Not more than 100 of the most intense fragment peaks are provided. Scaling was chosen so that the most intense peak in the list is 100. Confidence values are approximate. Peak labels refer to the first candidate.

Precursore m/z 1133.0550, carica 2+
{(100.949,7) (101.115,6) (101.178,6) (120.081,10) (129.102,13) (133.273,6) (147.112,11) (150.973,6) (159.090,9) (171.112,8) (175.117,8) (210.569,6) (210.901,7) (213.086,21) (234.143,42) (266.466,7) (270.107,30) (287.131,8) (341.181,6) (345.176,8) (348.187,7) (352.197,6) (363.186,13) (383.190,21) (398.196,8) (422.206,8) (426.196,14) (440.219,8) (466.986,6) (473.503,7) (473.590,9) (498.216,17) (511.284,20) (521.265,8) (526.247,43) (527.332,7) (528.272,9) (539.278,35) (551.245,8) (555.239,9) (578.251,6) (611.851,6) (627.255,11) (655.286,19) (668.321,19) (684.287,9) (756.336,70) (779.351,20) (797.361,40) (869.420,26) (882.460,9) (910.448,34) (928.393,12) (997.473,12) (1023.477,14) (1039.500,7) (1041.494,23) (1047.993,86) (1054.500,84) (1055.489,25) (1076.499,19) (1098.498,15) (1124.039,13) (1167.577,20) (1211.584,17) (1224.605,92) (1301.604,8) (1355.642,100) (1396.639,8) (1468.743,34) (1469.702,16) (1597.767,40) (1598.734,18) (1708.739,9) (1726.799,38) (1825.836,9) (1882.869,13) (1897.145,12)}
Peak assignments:
129.102: y1-H2O
147.112: y1
171.112: b2
213.086: internal PN[Deamidated]
234.143: y2
270.107: internal GPN[Deamidated]
345.176: y3-H2O
363.186: y3
383.190: b4
422.206: b5-H2O
498.216: internal PN[Deamidated]GVE
511.284: a6
521.265: b6-H2O
526.247: y4
539.278: b6
627.255: internal PN[Deamidated]GVEE
655.286: y5
668.321: b7
756.336: y6
779.351: b8-H2O
797.361: b8
869.420: y7
910.448: b9
997.473: y8
1023.477: b10-H2O
1041.494: b10
1047.993: y19²⁺
1054.500: y9
1076.499: y20²⁺
1098.498: b11
1124.039: p-H2O²⁺
1167.577: y10
1211.584: b12
1224.605: y11
1355.642: y12
1468.743: y13
1597.767: y14
1726.799: y15
1882.869: y17
Assignment: LGPN[Deamidated]GVEEIMGLGQITEYESK
Chance of being right: 98%
Lower-ranked matches: -
Modifications: deamidation on N4
Mass error: +3.2 ppm
Bond coverage: 18 of 20
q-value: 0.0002
Source protein: Malate dehydrogenase (AXG93_4905s1040, A0A176VHL4)
Residues: 305-325
Observed mass: 2264.095 Da
Order not shown by the fragments: P3-N4, G5-V6

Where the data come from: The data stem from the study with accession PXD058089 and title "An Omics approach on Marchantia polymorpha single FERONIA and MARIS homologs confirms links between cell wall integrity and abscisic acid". Sample source (organism): Marchantia polymorpha. Sample conditions: run type: fraction series; material: thallus with rhizoids; pooled conditions: Tak-1, Tak-2, Mpfer-1, Mpmri-1; extract: strong cation exchange fractionation; fraction: SCX fraction 6. The digest was prepared with trypsin. Which instrument and fragmentation? Q Exactive Plus and HCD.